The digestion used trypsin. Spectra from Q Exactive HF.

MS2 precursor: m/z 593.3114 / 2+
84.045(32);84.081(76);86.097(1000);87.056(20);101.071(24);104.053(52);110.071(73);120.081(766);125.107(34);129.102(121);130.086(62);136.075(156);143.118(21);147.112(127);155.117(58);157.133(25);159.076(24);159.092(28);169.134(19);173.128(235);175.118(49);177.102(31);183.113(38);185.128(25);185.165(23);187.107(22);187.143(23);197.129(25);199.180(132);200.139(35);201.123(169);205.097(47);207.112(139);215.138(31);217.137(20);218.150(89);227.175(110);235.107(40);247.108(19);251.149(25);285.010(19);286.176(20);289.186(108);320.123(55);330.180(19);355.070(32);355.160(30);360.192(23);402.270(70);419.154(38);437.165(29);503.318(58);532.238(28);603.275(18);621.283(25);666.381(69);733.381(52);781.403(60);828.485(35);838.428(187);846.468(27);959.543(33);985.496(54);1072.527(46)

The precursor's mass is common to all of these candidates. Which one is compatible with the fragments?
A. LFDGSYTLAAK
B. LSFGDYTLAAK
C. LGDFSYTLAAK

Answer: B
A count of matched b and y ions gives 7 for A, 11 for B and 7 for C.

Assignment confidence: confident, 99%
Fragment ions: 84.081 -> imm. K-17 | 86.097 -> imm. L/I | 120.081 -> imm. F | 129.102 -> y1-18 | 130.086 -> y1-17 | 136.075 -> imm. Y | 147.112 -> y1 | 157.133 -> int. LA-28 | 173.128 -> a2 | 177.102 -> int. FG-28 | 183.113 -> b2-18 | 185.128 -> int. LA | 187.143 -> int. TL-28 | 197.129 -> int. TL-18 | 200.139 -> y2-18 | 201.123 -> b2 | 205.097 -> int. FG | 207.112 -> int. SF-28 | 215.138 -> int. TL | 218.150 -> y2 | 235.107 -> int. SF | 286.176 -> int. TLA | 289.186 -> y3 | 320.123 -> int. FGD | 330.180 -> b3-18 | 402.270 -> y4 | 437.165 -> int. GDYT | 503.318 -> y5 | 666.381 -> y6 | 781.403 -> y7 | 838.428 -> y8 | 985.496 -> y9 | 1072.527 -> y10